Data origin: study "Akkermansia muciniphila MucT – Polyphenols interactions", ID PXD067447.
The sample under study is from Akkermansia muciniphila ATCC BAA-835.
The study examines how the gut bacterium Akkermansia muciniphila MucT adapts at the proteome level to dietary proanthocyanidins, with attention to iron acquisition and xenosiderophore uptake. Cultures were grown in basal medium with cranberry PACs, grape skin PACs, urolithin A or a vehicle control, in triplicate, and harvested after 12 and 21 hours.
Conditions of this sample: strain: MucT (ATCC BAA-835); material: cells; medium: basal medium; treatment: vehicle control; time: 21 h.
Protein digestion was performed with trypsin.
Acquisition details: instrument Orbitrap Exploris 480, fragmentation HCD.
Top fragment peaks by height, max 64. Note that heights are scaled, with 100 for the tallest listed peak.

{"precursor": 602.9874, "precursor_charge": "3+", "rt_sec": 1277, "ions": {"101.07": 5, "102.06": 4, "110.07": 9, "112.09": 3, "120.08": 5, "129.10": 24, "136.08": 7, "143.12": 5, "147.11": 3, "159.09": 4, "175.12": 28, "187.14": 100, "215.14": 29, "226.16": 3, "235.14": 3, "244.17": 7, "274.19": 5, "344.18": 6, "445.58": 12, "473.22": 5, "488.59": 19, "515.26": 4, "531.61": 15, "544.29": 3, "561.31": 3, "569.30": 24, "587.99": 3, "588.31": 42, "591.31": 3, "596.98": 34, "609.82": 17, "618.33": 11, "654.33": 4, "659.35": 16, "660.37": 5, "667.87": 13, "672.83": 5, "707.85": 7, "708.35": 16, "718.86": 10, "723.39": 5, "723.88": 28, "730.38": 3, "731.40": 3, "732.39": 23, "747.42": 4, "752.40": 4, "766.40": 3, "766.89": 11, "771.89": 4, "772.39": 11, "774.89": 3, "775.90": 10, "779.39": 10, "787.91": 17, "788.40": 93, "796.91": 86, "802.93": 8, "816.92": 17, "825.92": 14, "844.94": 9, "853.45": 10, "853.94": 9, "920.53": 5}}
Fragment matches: {"175.12": "y1", "561.31": "y4", "618.33": "y10^2", "667.87": "y11^2", "732.39": "y12^2", "488.59": "y12^3", "796.91": "y13^2", "531.61": "y13^3", "853.45": "y14^2", "569.30": "y14^3", "215.14": "b2", "344.18": "b3", "473.22": "b4", "752.40": "b13^2", "816.92": "b14^2", "544.29": "y4-NH3", "730.38": "y6-NH3", "609.82": "y10-NH3^2", "659.35": "y11-NH3^2", "723.39": "y12-H2O^2", "723.88": "y12-NH3^2", "787.91": "y13-H2O^2", "788.40": "y13-NH3^2", "844.94": "y14-NH3^2", "187.14": "a2", "596.98": "precursor-H2O^3", "101.07": "imm Q", "102.06": "imm E", "112.09": "imm R-NH3", "120.08": "imm F"}
What it could be:
1. TLEEVGRQFSVTRER, secure, 99%
Mods: none
Molecular formula: C76H127N25O26
Monoisotopic mass: 1805.9384 Da
Share of listed intensity explained: 70%
Bonds covered: 8 of 14
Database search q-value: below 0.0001
Organism: Akkermansia muciniphila
Precursor neutral mass: 1805.940 Da
Order not shown by the fragments: G6-V11, T12-R13